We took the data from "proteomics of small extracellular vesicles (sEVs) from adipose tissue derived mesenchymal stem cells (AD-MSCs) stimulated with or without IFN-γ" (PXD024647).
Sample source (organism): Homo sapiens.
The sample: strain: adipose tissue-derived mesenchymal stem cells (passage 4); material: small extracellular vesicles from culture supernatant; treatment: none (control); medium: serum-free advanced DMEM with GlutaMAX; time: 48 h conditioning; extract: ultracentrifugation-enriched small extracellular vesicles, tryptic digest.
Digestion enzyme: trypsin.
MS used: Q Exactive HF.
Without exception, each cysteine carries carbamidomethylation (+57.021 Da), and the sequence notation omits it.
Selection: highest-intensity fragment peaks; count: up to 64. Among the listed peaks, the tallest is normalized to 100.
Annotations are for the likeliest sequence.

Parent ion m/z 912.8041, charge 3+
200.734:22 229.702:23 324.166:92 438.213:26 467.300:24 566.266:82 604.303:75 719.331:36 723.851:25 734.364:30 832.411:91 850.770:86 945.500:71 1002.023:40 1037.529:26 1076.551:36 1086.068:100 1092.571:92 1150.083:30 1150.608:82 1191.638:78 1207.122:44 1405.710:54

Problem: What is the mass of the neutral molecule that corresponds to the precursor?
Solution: By the relation M = (m/z − 1.00728) × 3, M is 2735.390 Da.

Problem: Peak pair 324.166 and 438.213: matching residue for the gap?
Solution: Gap of 114.047 observed, consistent with residue mass 114.043 for asparagine (N).

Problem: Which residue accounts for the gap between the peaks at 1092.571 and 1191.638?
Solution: Here the gap is 99.067, a match for valine (V) with its residue mass of 99.068.

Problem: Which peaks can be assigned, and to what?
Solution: 324.166: b3, 438.213: b4, 566.266: b6, 604.303: y6, 719.331: y7, 723.851: b15 2+, 734.364: b8, 832.411: y8, 850.770: y25 3+, 945.500: y9, 1002.023: y19 2+, 1037.529: y20 2+, 1086.068: y21 2+, 1092.571: y10, 1150.083: y23 2+, 1191.638: y11, 1207.122: y24 2+, 1405.710: y13

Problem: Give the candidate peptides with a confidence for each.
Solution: SVHNGAPAPVSGEKDVVFLLDGSEGVR, 99%